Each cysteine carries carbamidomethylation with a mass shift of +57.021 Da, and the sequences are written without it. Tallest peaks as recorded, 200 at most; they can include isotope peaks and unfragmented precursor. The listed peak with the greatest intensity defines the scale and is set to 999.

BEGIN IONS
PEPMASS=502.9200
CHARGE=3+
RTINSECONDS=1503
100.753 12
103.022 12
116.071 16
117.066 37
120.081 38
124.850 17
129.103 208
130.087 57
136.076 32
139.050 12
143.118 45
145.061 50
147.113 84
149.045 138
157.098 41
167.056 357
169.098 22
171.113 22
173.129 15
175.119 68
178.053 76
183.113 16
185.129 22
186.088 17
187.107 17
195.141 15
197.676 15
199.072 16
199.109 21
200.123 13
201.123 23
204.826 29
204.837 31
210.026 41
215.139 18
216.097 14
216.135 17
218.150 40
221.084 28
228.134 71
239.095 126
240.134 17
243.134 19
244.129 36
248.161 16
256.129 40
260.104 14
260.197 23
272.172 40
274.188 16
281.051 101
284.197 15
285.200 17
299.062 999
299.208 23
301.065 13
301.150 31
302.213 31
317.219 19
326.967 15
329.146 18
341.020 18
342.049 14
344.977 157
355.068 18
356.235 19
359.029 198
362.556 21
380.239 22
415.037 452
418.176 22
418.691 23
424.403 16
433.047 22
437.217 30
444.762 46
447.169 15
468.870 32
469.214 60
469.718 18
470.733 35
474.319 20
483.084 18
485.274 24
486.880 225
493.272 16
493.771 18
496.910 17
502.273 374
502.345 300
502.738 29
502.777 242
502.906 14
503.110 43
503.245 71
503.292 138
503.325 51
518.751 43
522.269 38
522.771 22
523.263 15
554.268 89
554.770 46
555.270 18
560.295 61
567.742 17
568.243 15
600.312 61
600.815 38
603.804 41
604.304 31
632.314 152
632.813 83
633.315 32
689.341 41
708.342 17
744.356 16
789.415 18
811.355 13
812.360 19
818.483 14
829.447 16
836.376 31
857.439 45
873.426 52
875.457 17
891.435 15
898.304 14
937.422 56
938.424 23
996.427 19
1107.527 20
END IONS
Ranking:
  SGVGVAVTM(+15.99)EPCRK (prob. 0.99)
Modified residues: oxidation on M9
Elemental formula: C61H107N19O21S2
Theoretical neutral mass: 1505.7330 Da
Explained intensity: 22%
Cleavages seen: 10 of 13
Species: Homo sapiens
Neutral mass: 1505.738 Da
Residues the ladder does not order: S1-G2, P11-R13
Ions assigned:
117.066,a2
129.103,y1-18
130.087,y1-17
145.061,b2
147.113,y1
216.135,a3
244.129,b3
301.150,b4
418.691,y6^2
437.217,y7-64^2
469.214,y7^2
469.718,y7^2 M+1
496.910,precursor-18^3
518.751,y8^2
522.269,y9-64^2
522.771,y9-64^2 M+1
554.268,y9^2
554.770,y9^2 M+1
555.270,y9^2 M+2
560.295,y4
600.312,y11-64^2
600.815,y11-64^2 M+1
603.804,y10^2
604.304,y10^2 M+1
632.314,y11^2
632.813,y11^2 M+1
633.315,y11^2 M+2
689.341,y5
836.376,y6
873.426,y7-64
937.422,y7
938.424,y7 M+1
1107.527,y9

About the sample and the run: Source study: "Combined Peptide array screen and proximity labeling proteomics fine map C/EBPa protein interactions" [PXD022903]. This sample is of Homo sapiens origin. The digesting enzyme was trypsin. Fragmentation mode: HCD.